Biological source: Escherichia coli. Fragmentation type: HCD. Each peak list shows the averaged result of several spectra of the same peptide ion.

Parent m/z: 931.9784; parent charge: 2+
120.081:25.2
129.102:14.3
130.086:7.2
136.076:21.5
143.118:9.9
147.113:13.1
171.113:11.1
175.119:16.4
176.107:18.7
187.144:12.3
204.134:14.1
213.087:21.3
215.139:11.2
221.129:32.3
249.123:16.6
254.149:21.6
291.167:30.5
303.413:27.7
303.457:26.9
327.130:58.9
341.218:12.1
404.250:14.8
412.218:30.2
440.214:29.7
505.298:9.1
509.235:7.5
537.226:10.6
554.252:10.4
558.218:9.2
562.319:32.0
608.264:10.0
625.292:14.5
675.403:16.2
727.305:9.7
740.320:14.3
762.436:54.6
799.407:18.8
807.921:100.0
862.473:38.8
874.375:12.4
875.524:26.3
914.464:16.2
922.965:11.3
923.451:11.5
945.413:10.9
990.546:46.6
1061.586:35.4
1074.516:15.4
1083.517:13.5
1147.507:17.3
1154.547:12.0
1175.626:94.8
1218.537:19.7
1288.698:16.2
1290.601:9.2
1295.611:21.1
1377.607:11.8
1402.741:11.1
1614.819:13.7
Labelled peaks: y16 2+ 807.92, y12 1175.63, int PDN 327.13, y8 762.44, y10 990.55, y11 1061.59, a2 221.13, y6 562.32, y3 291.17, int PDNI 440.21, y9 875.52, imm F 120.08, int PD 213.09, y16-NH3 2+ 799.41, b2 249.12, y7 675.40, y13 1288.70, y4 404.25, int PDNINA 625.29, y1-H2O 129.10, y2 204.13, y16 1614.82, b10-H2O 1083.52, y1 147.11, int TL-CO 187.14, precursor-H2O 2+ isotope 923.45, precursor-H2O 2+ 922.97, int TL 215.14, int LG 171.11, y14 1402.74, int PDNIN 554.25, int LG-CO 143.12, b5-NH3 558.22, y5 505.30, y1-NH3 130.09
Sequence: FTPDNINADISLGTLSGK - 99%
Calculated mass: 1861.9422 Da
Share of listed intensity explained: 68%